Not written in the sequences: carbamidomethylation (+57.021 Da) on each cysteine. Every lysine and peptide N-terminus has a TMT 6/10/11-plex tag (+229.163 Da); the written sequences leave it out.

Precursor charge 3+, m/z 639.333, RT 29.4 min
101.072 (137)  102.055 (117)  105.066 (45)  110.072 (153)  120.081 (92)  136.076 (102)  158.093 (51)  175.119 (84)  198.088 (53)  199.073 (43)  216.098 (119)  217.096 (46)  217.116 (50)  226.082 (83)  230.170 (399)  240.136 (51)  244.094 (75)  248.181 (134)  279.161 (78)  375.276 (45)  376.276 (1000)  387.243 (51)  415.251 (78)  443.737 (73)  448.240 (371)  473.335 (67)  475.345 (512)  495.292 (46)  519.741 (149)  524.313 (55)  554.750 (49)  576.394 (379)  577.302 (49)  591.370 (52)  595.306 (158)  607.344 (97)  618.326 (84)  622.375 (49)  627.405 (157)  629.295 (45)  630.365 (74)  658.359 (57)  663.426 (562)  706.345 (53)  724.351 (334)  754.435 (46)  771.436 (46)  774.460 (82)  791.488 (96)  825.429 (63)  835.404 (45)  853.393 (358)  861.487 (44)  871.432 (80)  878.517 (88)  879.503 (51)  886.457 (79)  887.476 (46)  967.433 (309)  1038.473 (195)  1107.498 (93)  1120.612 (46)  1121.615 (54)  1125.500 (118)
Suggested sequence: W(+31.99)FEENASQSTVK [very likely]
Elemental formula: C79[13C]8H132N18[15N]2O28; Calculated monoisotopic mass: 1914.9729 Da; Source protein: Interleukin enhancer-binding factor 2 (Ilf2, Q7TP98); Organism: Rattus norvegicus; Neutral mass: 1914.977 Da; Order not fixed by the main ion series: none
Peaks accounted for: imm(Q) (101.072) | imm(E) (102.055) | imm(F) (120.081) | internal SQ-H2O (198.088) | internal SQ (216.098) | internal EN-H2O (226.082) | intact tag (230.170) | internal EN (244.094) | y1 (376.276) | y5-H2O^2+ (387.243) | b1 (448.240) | y2 (475.345) | y3 (576.394) | b2-H2O (577.302) | b2 (595.306) | y4 (663.426) | b3-H2O (706.345) | b3 (724.351) | y5-NH3 (774.460) | y5 (791.488) | b4 (853.393) | y6-NH3 (861.487) | y6 (878.517) | b5 (967.433) | b6 (1038.473) | b7-H2O (1107.498) | b7 (1125.500)

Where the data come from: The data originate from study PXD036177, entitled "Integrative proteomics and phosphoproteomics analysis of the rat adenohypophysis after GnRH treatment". The sample material stems from Rattus norvegicus. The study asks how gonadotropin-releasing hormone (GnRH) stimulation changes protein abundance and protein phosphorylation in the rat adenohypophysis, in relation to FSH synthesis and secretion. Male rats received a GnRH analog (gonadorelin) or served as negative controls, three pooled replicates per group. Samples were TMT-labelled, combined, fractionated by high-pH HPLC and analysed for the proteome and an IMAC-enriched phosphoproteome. Conditions of this sample: material: adenohypophysis; multiplexed conditions: negative control and GnRH (gonadorelin) treated. Cleavage enzyme: trypsin. Instrument and fragmentation method: Q Exactive HF, HCD.